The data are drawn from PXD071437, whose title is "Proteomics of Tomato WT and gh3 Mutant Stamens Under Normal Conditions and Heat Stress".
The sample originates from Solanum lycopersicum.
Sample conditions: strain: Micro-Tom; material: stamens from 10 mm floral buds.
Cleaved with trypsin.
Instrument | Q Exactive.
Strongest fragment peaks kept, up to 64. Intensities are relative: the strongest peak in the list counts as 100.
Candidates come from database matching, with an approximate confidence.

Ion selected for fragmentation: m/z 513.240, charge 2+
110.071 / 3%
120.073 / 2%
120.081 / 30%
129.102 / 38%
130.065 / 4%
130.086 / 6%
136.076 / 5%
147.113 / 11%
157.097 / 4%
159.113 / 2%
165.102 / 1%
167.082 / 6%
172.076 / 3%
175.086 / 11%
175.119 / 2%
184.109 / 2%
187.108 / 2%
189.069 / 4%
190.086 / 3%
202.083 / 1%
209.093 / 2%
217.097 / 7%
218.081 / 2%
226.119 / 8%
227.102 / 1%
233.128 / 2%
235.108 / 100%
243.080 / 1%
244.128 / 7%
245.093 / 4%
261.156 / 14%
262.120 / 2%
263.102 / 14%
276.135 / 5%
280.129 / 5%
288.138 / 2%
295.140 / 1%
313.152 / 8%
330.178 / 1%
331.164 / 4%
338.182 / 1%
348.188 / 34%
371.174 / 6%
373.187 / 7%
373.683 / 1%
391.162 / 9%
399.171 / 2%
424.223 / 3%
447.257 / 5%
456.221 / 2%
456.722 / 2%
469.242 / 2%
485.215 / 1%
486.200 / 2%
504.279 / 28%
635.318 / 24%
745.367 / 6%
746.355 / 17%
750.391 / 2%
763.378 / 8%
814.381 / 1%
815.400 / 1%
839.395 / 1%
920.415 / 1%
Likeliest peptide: DFQMGVSNK
ID confidence: very strong
Not ruled out: none close
Calculated mass: 1024.4648 Da | Cleavages seen: 7 of 8 | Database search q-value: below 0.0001 | From protein: Uncharacterized protein (LOC101248107, A0A3Q7GQM4) | Neutral mass: 1024.465 Da | Stretches of unproven order: D1-F2
Assignments: 147.113 y1, 261.156 y2, 348.188 y3, 447.257 y4, 504.279 y5, 635.318 y6, 763.378 y7, 263.102 b2, 391.162 b3, 129.102 y1-H2O, 130.086 y1-NH3, 244.128 y2-NH3, 330.178 y3-H2O, 331.164 y3-NH3, 745.367 y7-H2O, 746.355 y7-NH3, 373.187 y7-H2O^2, 373.683 y7-NH3^2, 245.093 b2-H2O, 235.108 a2, 157.097 GV internal, 159.113 VS-CO internal, 187.108 VS internal, 189.069 MG internal, 202.083 SN internal, 276.135 FQ internal, 288.138 MGV internal, 120.081 immonium F